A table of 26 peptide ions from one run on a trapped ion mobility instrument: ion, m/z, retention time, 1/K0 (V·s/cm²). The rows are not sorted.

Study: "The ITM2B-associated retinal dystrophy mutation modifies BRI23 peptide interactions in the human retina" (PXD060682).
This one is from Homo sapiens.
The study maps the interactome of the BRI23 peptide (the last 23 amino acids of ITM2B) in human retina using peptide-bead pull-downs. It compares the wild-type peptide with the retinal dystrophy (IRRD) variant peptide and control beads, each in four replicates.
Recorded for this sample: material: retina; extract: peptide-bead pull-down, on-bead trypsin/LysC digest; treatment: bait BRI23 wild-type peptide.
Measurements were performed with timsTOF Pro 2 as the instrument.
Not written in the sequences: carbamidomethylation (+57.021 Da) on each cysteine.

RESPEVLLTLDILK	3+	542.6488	41.0	0.858
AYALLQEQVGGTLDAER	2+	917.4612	32.0	1.132
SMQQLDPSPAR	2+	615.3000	13.6	0.906
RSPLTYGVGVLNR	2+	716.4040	25.7	1.022
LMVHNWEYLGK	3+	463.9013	27.0	0.762
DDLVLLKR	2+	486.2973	21.9	0.849
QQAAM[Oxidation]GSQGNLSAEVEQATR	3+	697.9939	25.2	0.982
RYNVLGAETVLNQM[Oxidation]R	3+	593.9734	32.2	0.884
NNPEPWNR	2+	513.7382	13.9	0.820
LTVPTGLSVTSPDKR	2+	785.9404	25.3	1.124
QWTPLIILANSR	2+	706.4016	42.0	0.998
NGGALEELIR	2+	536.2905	30.4	0.863
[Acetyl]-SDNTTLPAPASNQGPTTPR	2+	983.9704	19.8	1.143
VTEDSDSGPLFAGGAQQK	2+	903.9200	19.4	1.101
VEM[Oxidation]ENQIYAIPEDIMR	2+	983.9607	38.8	1.170
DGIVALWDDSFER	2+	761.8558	41.4	1.011
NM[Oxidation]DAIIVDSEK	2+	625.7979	23.9	0.936
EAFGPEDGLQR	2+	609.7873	18.3	0.929
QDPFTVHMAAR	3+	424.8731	20.5	0.755
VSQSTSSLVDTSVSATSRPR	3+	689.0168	17.9	0.962
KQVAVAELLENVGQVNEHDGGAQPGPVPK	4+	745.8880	34.5	0.987
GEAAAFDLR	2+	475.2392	20.4	0.823
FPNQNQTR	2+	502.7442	7.3	0.827
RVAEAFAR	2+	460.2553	8.9	0.824
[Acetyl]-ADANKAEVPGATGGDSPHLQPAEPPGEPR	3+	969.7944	21.0	1.084
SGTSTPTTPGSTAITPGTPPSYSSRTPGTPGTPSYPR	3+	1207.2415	26.5	1.119